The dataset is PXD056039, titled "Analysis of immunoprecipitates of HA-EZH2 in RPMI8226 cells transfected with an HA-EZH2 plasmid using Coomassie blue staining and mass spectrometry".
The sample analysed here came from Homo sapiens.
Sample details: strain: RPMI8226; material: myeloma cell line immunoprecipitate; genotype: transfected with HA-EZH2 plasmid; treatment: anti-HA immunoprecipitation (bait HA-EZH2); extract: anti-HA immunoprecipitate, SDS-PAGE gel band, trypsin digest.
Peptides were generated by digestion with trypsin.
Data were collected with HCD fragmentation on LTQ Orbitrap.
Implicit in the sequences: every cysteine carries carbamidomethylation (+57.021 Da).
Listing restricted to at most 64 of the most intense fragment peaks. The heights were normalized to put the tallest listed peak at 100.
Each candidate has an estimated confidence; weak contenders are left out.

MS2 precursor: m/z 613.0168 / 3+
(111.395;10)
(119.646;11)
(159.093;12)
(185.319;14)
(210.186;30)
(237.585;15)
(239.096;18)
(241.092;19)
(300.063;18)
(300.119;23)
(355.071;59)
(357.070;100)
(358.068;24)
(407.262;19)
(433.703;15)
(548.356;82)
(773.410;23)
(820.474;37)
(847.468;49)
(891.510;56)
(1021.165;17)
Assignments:
159.09	immonium W
300.12	internal PSD
407.26	y3
548.36	b5
820.47	y7
847.47	b8
891.51	y8
Proposed sequence: HLLLAPSDVAGWGIFIK
P(correct): 90%
Chemical formula: C89H137N21O21; Cleavages seen: 5 of 16; From protein: Histone-lysine N-methyltransferase EZH2 (EZH2, Q15910); Position in protein: 613-629; Species: Homo sapiens